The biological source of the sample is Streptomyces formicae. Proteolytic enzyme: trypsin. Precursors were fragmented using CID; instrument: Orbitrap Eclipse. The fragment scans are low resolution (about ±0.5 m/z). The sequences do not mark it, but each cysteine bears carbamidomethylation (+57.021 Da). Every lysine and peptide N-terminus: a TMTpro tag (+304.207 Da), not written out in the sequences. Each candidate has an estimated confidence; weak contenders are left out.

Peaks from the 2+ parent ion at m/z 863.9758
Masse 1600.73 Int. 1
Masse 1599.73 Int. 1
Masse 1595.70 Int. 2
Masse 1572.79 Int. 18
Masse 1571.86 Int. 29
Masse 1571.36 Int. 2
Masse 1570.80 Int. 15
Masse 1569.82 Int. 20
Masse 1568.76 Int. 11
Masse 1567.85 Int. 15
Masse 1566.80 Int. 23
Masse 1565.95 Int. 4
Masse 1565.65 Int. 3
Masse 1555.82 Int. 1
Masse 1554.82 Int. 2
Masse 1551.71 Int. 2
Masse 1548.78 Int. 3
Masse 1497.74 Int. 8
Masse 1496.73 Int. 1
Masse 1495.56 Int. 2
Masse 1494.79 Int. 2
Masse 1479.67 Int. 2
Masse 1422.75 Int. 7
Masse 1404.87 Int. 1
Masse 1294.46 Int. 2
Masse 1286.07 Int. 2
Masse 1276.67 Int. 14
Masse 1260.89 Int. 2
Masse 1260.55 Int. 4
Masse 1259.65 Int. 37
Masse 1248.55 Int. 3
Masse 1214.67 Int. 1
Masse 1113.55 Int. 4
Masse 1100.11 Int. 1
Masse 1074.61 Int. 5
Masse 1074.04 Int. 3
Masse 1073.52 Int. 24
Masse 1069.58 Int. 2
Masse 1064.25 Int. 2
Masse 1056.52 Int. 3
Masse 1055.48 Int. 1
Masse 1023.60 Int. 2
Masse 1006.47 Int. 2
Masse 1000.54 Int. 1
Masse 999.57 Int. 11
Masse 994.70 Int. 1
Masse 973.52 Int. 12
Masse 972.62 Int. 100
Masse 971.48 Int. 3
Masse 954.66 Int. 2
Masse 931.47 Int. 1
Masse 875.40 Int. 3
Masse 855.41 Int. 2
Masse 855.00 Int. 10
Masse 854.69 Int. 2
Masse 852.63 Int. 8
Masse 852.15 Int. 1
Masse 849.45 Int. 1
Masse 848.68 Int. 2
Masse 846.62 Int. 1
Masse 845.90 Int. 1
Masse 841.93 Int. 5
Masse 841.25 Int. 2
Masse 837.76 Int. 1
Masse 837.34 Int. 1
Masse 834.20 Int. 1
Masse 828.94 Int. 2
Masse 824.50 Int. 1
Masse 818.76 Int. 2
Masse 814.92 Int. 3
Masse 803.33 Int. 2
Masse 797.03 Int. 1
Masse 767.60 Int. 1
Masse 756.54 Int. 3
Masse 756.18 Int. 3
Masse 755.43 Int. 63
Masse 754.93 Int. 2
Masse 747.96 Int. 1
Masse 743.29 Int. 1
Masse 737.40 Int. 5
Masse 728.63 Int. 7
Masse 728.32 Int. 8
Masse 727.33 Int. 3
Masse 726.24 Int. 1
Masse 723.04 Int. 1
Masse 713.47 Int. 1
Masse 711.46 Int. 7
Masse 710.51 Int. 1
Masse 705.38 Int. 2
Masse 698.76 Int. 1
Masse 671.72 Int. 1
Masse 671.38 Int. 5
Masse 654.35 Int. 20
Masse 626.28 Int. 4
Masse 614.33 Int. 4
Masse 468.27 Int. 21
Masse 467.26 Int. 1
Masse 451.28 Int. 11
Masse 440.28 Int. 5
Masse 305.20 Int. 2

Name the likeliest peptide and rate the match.
1. YWTPFGGYK 0.99

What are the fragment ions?
972.62 y6
755.43 b3
1259.65 y8
1073.52 y7
468.27 b1
654.35 b2
1276.67 b8
973.52 y6 iso1
451.28 y1
999.57 b5
855.00 precursor-18(2+)
728.32 y4
711.46 y4-17
671.38 y3
440.28 a1
737.40 b3-18
626.28 a2
1260.55 y8 iso1
614.33 y2
1113.55 b7
727.33 a3
1056.52 b6
971.48 a5
1248.55 a8
875.40 y5
1000.54 b5 iso1

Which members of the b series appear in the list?
b1, b2, b3, b5, b6, b7 and b8.

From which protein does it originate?
Aldehyde dehydrogenase (J4032_23790, A0ABY3WN96), residues 420 to 428 (not unique: other genes encoding it, 1).

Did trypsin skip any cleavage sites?
Missed cleavages: none.

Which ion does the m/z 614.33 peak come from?
Assignment for m/z 614.33: y2, i.e. the last 2 residues (YK), charge 1+.